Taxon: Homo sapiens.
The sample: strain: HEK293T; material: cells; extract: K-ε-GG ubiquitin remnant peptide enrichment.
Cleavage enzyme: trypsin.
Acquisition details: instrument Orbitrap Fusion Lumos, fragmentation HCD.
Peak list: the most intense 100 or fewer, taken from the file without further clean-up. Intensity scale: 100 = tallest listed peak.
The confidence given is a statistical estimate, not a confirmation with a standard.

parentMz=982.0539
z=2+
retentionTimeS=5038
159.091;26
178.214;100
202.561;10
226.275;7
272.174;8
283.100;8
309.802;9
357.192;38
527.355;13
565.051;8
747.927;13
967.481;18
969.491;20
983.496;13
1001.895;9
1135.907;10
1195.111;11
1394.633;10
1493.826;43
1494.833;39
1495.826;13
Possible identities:
- GIWIPDGENVK(gg)IPVAIK (55%)
Annotation: Imm-W (159.091) | b3 (357.192) | y5 (527.355) | y13 (1493.826) | y13 13C (1494.833) | y13 13C2 (1495.826)